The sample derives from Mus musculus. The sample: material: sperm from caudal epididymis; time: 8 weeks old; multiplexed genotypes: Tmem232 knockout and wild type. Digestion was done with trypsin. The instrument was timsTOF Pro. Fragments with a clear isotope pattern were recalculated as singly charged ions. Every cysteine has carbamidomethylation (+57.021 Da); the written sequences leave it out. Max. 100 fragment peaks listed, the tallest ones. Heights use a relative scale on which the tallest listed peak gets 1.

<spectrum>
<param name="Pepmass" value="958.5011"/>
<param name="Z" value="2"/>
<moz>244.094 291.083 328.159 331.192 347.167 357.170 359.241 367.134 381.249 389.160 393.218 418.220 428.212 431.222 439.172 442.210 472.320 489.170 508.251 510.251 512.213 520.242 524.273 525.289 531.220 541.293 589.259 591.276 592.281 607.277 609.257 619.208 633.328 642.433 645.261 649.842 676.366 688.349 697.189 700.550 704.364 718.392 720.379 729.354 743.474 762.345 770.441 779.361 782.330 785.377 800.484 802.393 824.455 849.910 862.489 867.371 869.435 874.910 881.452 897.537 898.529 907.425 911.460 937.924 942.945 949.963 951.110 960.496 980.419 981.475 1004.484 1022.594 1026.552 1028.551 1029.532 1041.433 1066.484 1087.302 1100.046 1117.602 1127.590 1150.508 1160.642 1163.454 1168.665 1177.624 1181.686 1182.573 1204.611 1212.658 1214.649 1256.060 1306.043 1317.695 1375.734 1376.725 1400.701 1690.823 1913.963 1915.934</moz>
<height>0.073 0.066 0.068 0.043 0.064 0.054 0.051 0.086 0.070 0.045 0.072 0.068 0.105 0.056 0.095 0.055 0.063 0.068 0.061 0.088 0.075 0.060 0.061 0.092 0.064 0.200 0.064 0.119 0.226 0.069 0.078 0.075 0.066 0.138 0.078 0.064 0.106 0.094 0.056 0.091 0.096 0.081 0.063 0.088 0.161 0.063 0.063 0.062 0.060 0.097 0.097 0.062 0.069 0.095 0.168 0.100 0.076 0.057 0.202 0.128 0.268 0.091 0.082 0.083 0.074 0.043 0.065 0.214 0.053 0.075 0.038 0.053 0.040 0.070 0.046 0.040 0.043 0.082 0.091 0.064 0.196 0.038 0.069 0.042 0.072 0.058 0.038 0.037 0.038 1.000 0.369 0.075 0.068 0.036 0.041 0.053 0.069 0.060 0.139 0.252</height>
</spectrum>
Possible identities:
1. ILNEAYPSMPVGIIGWR	90%
Modified residues: none; Molecular formula: C89H138N22O23S; Monoisotopic mass: 1915.0026 Da; Bonds covered: 6 of 16; Protein: Translation initiation factor IF-2, mitochondrial (Mtif2, Q91YJ5); Protein's organism: Mus musculus; Precursor neutral mass: 1914.988 Da
Marked peaks: y3 at 418.220, y7 at 800.484, y8 at 897.537, y9 at 1028.551, y11 at 1212.658, y12 at 1375.734, b5 at 541.293, b6 at 704.364, b5-NH3 at 524.273, a6 at 676.366